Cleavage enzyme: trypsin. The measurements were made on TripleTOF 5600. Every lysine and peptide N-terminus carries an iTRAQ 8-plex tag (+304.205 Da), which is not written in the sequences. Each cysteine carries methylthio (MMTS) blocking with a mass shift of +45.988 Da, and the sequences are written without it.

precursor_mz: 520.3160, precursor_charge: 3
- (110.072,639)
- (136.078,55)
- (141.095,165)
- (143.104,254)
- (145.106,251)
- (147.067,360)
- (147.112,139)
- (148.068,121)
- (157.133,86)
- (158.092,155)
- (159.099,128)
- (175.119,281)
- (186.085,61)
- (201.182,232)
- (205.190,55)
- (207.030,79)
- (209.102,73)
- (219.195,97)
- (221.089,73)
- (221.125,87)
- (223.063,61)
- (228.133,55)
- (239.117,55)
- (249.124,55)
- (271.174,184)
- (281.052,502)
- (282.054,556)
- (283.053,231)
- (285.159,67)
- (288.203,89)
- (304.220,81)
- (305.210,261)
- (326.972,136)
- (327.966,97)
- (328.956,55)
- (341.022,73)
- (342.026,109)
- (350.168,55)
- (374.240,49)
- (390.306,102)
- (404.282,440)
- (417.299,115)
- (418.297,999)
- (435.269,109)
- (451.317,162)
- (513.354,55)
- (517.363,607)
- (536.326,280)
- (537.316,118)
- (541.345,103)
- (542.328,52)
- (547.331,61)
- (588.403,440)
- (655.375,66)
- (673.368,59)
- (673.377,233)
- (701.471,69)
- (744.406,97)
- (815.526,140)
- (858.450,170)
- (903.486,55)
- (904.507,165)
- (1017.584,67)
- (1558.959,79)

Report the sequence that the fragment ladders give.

The precursor at m/z 520.3160 with charge 3+ has a neutral mass of 1557.926 Da.

Series: y; read from: C-terminus; start: water plus a proton (19.018):
y1 175.119: +156.101 = R
y2 288.203: +113.084 = L/I
y3 435.269: +147.066 = F
y4 536.326: +101.057 = T
y5 673.377: +137.051 = H
y6 744.406: +71.029 = A
y7 858.450: +114.044 = N
Mass difference, last y ion to MH+: 700.48 = residues not identified by this step

b series, read from the N-terminus, beginning at a proton (1.007):
b1 418.297: +417.290 = L/I with the terminal +304.21
b2 517.363: +99.066 = V
b3 588.403: +71.040 = A
b5 815.526: +227.123 = maybe A + R, or L/I + N, or Q + V; order not shown

The complement of y 858.450 lies 113.09 from b 588.403: L/I

The peptide IVALNAHTFLR is the match, with a theoretical mass of 1557.930 Da. The masses do not tell L from I, so that choice is not read from the ladders.

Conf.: 99%
Marked peaks: 175.119 -> y1, 288.203 -> y2, 435.269 -> y3, 536.326 -> y4, 673.377 -> y5, 744.406 -> y6, 858.450 -> y7, 418.297 -> b1, 517.363 -> b2, 588.403 -> b3, 815.526 -> b5, 158.092 -> y1-NH3, 271.174 -> y2-NH3, 655.375 -> y5-H2O, 390.306 -> a1, 186.085 -> internal NA, 209.102 -> internal AH, 228.133 -> internal LN, 249.124 -> internal TF, 110.072 -> imm H, 305.210 -> tag ion